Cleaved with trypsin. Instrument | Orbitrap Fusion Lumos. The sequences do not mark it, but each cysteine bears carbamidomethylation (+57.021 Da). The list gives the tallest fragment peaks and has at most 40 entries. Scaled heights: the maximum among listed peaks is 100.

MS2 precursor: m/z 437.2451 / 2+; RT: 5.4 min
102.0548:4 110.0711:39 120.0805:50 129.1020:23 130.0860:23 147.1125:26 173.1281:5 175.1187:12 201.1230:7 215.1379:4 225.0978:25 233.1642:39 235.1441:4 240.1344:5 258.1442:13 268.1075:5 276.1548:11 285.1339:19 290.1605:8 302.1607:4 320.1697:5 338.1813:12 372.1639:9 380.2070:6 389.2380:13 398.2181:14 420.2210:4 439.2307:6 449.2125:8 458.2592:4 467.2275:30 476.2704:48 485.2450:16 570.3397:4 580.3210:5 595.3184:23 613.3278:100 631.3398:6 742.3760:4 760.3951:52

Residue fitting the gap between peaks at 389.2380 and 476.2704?
The spacing comes out at 87.0324. That corresponds to serine (S), residue mass 87.0320.

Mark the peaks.
147.1125 is y1; 276.1548 is y2; 389.2380 is y3; 476.2704 is y4; 613.3278 is y5; 760.3951 is y6; 398.2181 is b3; 485.2450 is b4; 129.1020 is y1-H2O; 130.0860 is y1-NH3; 258.1442 is y2-H2O; 458.2592 is y4-H2O; 595.3184 is y5-H2O; 380.2070 is b3-H2O; 580.3210 is b5-H2O; 233.1642 is a2; 173.1281 is int(SL-CO); 201.1230 is int(SL); 225.0978 is int(HS); 285.1339 is int(FH); 320.1697 is int(HSL-H2O); 338.1813 is int(HSL); 372.1639 is int(FHS); 102.0548 is imm E; 110.0711 is imm H; 120.0805 is imm F

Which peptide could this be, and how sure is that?
LFHSLEK - secure, 99%

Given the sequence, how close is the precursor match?
Error in ppm: +0.1 (calculated m/z 437.2451).